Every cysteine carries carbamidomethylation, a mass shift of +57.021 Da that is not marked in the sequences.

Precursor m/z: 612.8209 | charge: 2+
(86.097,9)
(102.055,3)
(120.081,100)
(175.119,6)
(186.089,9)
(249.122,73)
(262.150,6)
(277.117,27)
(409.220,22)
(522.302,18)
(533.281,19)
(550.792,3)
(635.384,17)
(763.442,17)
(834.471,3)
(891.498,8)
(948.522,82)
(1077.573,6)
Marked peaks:
175.12 → y1 +R
262.15 → y2 +S
409.22 → y3 +F
522.30 → y4 +I
635.38 → y5 +L
763.44 → y6 +Q
834.47 → y7 +A
891.50 → y8 +G
948.52 → y9 +G
1077.57 → y10 +E
277.12 → b2 +FE
249.12 → a2
86.10 → Imm-L/I
102.06 → Imm-E
120.08 → Imm-F
Candidate: FEGGAQLIFSR
Posterior probability: 99%
Also possible: none found
Modified residues: none
Calculated monoisotopic mass: 1223.6299 Da
Error: -2.1 ppm
Intensity explained: 93%
Backbone bonds with an ion: 10 of 10
Protein: Iron-sulfur cluster assembly protein CyaY (cyaY, Q88CF6)
Protein positions: 43-53
Species: Pseudomonas putida
Measured neutral mass: 1223.627 Da
Order taken from the database: none

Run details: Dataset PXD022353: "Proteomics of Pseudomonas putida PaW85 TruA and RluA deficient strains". Sample: Pseudomonas putida KT2440. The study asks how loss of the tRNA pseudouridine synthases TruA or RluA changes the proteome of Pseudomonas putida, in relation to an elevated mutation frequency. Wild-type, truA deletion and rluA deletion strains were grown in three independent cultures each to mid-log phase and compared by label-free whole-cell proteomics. Experimental condition: strain: PaW85 (KT2440 isogenic); material: whole cells; genotype: wild type; medium: M9 glucose + casamino acids; time: mid-log phase. The digest was prepared with trypsin. These spectra were measured on LTQ Orbitrap XL.